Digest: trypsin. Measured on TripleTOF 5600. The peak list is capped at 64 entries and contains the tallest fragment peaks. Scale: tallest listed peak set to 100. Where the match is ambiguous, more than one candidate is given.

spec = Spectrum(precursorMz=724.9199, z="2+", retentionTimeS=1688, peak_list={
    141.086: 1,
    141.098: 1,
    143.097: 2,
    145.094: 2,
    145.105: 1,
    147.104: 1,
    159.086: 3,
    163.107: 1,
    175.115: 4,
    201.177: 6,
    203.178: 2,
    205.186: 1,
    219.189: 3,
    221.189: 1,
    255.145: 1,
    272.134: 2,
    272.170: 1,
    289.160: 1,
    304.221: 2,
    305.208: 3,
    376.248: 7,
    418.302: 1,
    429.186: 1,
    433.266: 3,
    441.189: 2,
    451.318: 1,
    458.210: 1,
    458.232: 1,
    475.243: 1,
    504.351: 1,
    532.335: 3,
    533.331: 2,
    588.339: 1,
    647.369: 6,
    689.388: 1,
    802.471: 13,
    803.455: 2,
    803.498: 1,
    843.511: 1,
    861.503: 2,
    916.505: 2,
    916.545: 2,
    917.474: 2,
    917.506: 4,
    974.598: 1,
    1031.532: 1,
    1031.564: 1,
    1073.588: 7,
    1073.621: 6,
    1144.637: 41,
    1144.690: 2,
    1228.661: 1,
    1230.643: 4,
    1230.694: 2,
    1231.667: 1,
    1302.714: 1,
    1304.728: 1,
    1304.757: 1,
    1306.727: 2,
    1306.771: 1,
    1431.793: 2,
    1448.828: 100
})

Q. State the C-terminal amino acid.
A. R = arginine.

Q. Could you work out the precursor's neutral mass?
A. Neutral mass = 2 × (m/z − 1.00728) = 1447.825 Da.

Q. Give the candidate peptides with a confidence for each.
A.
1) [+304.2054]-AGVDLTLWNR	0.99

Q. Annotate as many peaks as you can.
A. y(2)-NH3 (272.134), y(2) (289.160), b(1) (376.248), b(2) (433.266), y(3)-NH3 (458.210), y(3) (475.243), a(3) (504.351), b(3) (532.335), b(4) (647.369), y(6) (802.471), b(6) (861.503), y(7) (917.474), b(7) (974.598), y(9) (1073.588), precursor (1448.828)